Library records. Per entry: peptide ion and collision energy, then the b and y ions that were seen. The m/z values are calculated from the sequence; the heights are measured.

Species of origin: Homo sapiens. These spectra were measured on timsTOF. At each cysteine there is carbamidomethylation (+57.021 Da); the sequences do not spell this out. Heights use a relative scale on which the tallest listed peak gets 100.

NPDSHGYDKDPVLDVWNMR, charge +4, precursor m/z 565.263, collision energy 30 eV
353.179 ... 100 (y5++)
420.202 ... 46 (y3+)
565.231 ... 37 (b10++)
565.295 ... 31 (y9++)
606.282 ... 42 (y4+)
613.757 ... 47 (b11++)
663.292 ... 72 (b12++)
686.856 ... 30 (y11++)
705.350 ... 85 (y5+)
771.306 ... 35 (b7+)
777.347 ... 62 (b14++)
820.377 ... 47 (y6+)
933.461 ... 48 (y7+)
1014.428 ... 35 (b9+)
1129.582 ... 34 (y9+)

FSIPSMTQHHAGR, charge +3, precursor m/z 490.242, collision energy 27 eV
235.108 ... 47 (b2+)
303.178 ... 44 (y3+)
403.704 ... 100 (y7++)
440.236 ... 67 (y4+)
469.225 ... 96 (y8++)
512.741 ... 68 (y9++)
532.277 ... 40 (b5+)
561.267 ... 67 (y10++)
577.295 ... 75 (y5+)
661.325 ... 61 (y12++)
705.354 ... 68 (y6+)
806.402 ... 40 (y7+)
892.423 ... 23 (b8+)
937.442 ... 15 (y8+)
1024.474 ... 29 (y9+)
1121.527 ... 45 (y10+)

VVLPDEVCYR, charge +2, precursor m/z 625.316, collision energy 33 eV
312.228 ... 35 (b3+)
338.182 ... 13 (y2+)
498.213 ... 33 (y3+)
597.281 ... 22 (y4+)
726.324 ... 22 (y5+)
841.351 ... 41 (y6+)
938.404 ... 100 (y7+)
1051.488 ... 53 (y8+)
1150.556 ... 32 (y9+)

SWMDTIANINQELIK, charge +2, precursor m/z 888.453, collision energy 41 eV
274.119 ... 55 (b2+)
405.159 ... 40 (b3+)
502.324 ... 25 (y4+)
520.186 ... 45 (b4+)
621.234 ... 32 (b5+)
630.382 ... 32 (y5+)
734.318 ... 20 (b6+)
744.425 ... 32 (y6+)
805.355 ... 43 (b7+)
857.509 ... 35 (y7+)
971.552 ... 15 (y8+)
1032.482 ... 44 (b9+)
1042.589 ... 100 (y9+)
1155.673 ... 27 (y10+)
1256.721 ... 25 (y11+)
1371.748 ... 26 (y12+)
1502.788 ... 39 (y13+)

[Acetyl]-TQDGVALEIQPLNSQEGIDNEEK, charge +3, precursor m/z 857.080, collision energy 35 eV
272.124 ... 9 (b2+)
387.151 ... 9 (b3+)
856.405 ... 12 (b8+)
857.418 ... 100 (y15++)
921.939 ... 16 (y16++)
978.481 ... 16 (y17++)
1092.045 ... 10 (y20++)
1149.558 ... 11 (y21++)

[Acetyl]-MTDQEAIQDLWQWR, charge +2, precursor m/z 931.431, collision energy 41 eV
275.106 ... 10 (b2+)
361.198 ... 62 (y2+)
390.133 ... 21 (b3+)
489.257 ... 100 (y3+)
518.192 ... 39 (b4+)
647.234 ... 47 (b5+)
675.336 ... 41 (y4+)
718.271 ... 60 (b6+)
788.420 ... 21 (y5+)
831.355 ... 30 (b7+)
903.447 ... 25 (y6+)
959.414 ... 9 (b8+)
1031.506 ... 56 (y7+)
1074.441 ... 19 (b9+)
1144.590 ... 20 (y8+)
1187.525 ... 12 (b10+)
1215.627 ... 13 (y9+)
1344.670 ... 6 (y10+)
1373.604 ... 4 (b11+)
1472.728 ... 3 (y11+)
1501.663 ... 4 (b12+)
1587.755 ... 4 (y12+)

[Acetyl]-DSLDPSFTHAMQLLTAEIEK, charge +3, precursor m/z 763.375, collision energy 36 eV
358.161 ... 90 (b3+)
473.188 ... 38 (b4+)
518.282 ... 49 (y4+)
570.241 ... 41 (b5+)
657.273 ... 29 (b6+)
690.367 ... 91 (y6+)
692.369 ... 100 (y12++)
742.893 ... 81 (y13++)
743.338 ... 49 (b13++)
803.451 ... 51 (y7+)
908.469 ... 47 (y16++)
916.535 ... 47 (y8+)
965.983 ... 60 (y17++)
1044.594 ... 25 (y9+)
1071.507 ... 51 (b19++)
1175.634 ... 33 (y10+)

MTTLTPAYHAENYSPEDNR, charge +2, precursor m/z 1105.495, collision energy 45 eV
334.143 ... 39 (b3+)
548.275 ... 84 (b5+)
716.365 ... 69 (b7+)
717.316 ... 100 (y6+)
994.422 ... 63 (y8+)
1123.465 ... 46 (y9+)
1194.502 ... 72 (y10+)
1216.567 ... 58 (b11+)
1331.561 ... 93 (y11+)

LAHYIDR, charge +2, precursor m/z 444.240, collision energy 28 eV
290.146 ... 13 (y2+)
322.187 ... 34 (b3+)
403.230 ... 49 (y3+)
485.251 ... 15 (b4+)
566.293 ... 100 (y4+)
703.352 ... 39 (y5+)
713.362 ... 12 (b6+)
774.389 ... 21 (y6+)

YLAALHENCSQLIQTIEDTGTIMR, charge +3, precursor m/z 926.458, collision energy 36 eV
277.155 ... 36 (b2+)
306.159 ... 40 (y2+)
348.192 ... 45 (b3+)
419.243 ... 43 (y3+)
520.291 ... 32 (y4+)
532.313 ... 57 (b5+)
536.748 ... 55 (b9++)
577.313 ... 50 (y5+)
632.814 ... 100 (y11++)
644.293 ... 47 (b11++)
669.372 ... 30 (b6+)
678.360 ... 66 (y6+)
700.835 ... 36 (b12++)
757.377 ... 60 (b13++)
793.387 ... 55 (y7+)
798.414 ... 33 (b7+)
809.927 ... 44 (y14++)
821.406 ... 57 (b14++)
871.930 ... 69 (b15++)
912.457 ... 33 (b8+)
922.430 ... 65 (y8+)
928.472 ... 39 (b16++)
990.480 ... 41 (y17++)
992.993 ... 67 (b17++)
1035.514 ... 59 (y9+)
1050.507 ... 32 (b18++)
1072.488 ... 25 (b9+)
1101.031 ... 28 (b19++)
1129.542 ... 39 (b20++)
1136.562 ... 54 (y10+)
1180.065 ... 30 (b21++)
1180.073 ... 20 (y20++)
1215.591 ... 27 (y21++)
1251.110 ... 41 (y22++)
1264.620 ... 34 (y11+)
1287.579 ... 39 (b11+)
1377.704 ... 14 (y12+)
1400.663 ... 55 (b12+)
1513.747 ... 21 (b13+)

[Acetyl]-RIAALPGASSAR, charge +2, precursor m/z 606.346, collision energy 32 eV
420.220 ... 7 (y4+)
454.277 ... 15 (b4+)
491.257 ... 5 (y5+)
548.279 ... 3 (y6+)
645.331 ... 5 (y7+)
664.414 ... 19 (b6+)
721.436 ... 100 (b7+)
758.416 ... 4 (y8+)
792.473 ... 3 (b8+)

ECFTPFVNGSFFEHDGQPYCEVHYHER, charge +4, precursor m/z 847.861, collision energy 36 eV
290.081 ... 67 (b2+)
304.162 ... 46 (y2+)
437.149 ... 32 (b3+)
538.197 ... 97 (b4+)
565.246 ... 35 (y8++)
604.284 ... 32 (y4+)
695.304 ... 100 (y10++)
741.343 ... 25 (y5+)
759.333 ... 36 (y11++)
782.318 ... 27 (b6+)
787.844 ... 47 (y12++)
840.411 ... 52 (y6+)
978.408 ... 25 (y15++)
1051.942 ... 30 (y16++)
1052.451 ... 50 (b9+)
1125.477 ... 20 (y17++)
1129.484 ... 20 (y8+)
1130.476 ... 23 (b19++)
1197.503 ... 35 (y19++)
1254.525 ... 49 (y20++)
1304.059 ... 16 (y21++)
1324.547 ... 29 (b22++)
1377.593 ... 28 (y22++)
1389.600 ... 18 (y10+)
1426.120 ... 43 (y23++)

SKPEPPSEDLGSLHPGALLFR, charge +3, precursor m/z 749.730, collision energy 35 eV
216.134 ... 31 (b2+)
270.145 ... 46 (b5++)
313.187 ... 87 (b3+)
322.187 ... 34 (y2+)
442.230 ... 71 (b4+)
455.767 ... 62 (y8++)
512.309 ... 39 (y9++)
539.282 ... 64 (b5+)
584.335 ... 67 (y11++)
612.791 ... 53 (b12++)
640.877 ... 74 (y12++)
669.333 ... 46 (b13++)
676.414 ... 34 (y6+)
698.391 ... 50 (y13++)
737.862 ... 43 (b14++)
773.467 ... 85 (y7+)
786.389 ... 45 (b15++)
850.418 ... 26 (b17++)
852.410 ... 27 (b8+)
854.954 ... 71 (y16++)
903.481 ... 100 (y17++)
910.526 ... 71 (y8+)
967.437 ... 39 (b9+)
968.002 ... 44 (y18++)
1016.529 ... 64 (y19++)
1023.610 ... 27 (y9+)
1037.036 ... 26 (b20++)
1080.521 ... 32 (b10+)
1167.663 ... 49 (y11+)
1224.574 ... 27 (b12+)
1337.658 ... 43 (b13+)

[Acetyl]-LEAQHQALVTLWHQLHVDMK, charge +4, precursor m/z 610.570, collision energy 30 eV
278.153 ... 59 (y2+)
285.145 ... 35 (b2+)
356.182 ... 35 (b3+)
371.699 ... 58 (y6++)
375.182 ... 82 (b6++)
410.701 ... 100 (b7++)
467.243 ... 51 (b8++)
492.249 ... 67 (y4+)
504.258 ... 32 (y8++)
516.777 ... 60 (b9++)
567.301 ... 62 (b10++)
597.298 ... 70 (y9++)
621.299 ... 45 (b5+)
629.308 ... 25 (y5+)
704.364 ... 64 (y11++)
742.392 ... 55 (y6+)
749.358 ... 20 (b6+)
753.898 ... 48 (y12++)
810.440 ... 43 (y13++)
820.395 ... 41 (b7+)
845.958 ... 59 (y14++)
870.450 ... 77 (y7+)
909.988 ... 45 (y15++)
933.479 ... 44 (b8+)
1007.509 ... 34 (y8+)
1032.547 ... 22 (b9+)
1193.588 ... 48 (y9+)